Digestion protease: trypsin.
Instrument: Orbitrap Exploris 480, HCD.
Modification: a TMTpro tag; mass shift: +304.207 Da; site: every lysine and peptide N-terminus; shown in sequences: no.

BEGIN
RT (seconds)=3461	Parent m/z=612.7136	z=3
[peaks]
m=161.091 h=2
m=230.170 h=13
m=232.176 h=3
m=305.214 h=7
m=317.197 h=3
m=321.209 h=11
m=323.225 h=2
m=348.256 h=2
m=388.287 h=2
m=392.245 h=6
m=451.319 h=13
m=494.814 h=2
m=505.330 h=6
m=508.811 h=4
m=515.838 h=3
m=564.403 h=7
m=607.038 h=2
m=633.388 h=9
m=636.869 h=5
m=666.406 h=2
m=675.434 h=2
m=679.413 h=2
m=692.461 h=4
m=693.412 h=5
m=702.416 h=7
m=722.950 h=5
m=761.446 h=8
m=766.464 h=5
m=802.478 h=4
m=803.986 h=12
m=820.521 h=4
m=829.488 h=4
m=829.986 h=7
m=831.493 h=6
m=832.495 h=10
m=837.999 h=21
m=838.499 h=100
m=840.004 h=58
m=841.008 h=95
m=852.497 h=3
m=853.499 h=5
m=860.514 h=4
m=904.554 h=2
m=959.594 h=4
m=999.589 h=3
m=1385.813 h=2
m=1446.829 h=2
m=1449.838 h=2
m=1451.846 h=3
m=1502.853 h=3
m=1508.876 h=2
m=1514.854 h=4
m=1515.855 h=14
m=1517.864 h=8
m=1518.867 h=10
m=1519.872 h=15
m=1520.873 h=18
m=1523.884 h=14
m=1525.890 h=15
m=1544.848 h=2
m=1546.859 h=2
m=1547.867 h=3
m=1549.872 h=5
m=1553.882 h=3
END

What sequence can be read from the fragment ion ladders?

The neutral mass of the precursor (m/z 612.7136, 3+) is 1835.119 Da.

y fragments, read from the C-terminus, starting with one water and one proton (19.018):
y1 451.319: +432.301 = K(+304.21)
y2 564.403: +113.084 = L/I
y3 692.461: +128.058 = Q
y4 820.521: +128.060 = Q
Step from the last y ion to MH+: 1015.61 = a gap (residues unknown)

b ladder, starting at 1.007 for a proton, read from the N-terminus:
b1 392.245: +391.238 = S with the terminal +304.21
b2 505.330: +113.085 = L/I
b3 633.388: +128.058 = Q
b4 761.446: +128.058 = Q
b5 860.514: +99.068 = V
b ion 1385.813: +525.299 = a gap (residues unknown)
Delta mass, final b ion to full peptide (MH+ minus water): 432.30 = K(+304.21)

Given the precursor mass, the b ion at 860.514 and the y ion at 820.521 break bonds that are 156.10 apart: R

Peptide matched to the spectrum: SLQQVRQQLK, computed mass 1835.124 Da. The mass differences alone cannot distinguish L from I.

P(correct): 0.99
Peaks accounted for:
305.214 → intact tag
392.245 → b1
451.319 → y1
505.330 → b2
508.811 → b6^2
564.403 → y2
607.038 → prec-NH3^3
633.388 → b3
636.869 → b8^2
666.406 → y8^2
675.434 → y3-NH3
692.461 → y3
693.412 → b9^2
722.950 → y9^2
761.446 → b4
820.521 → y4
860.514 → b5
959.594 → y5-NH3
999.589 → b6-NH3
1385.813 → b9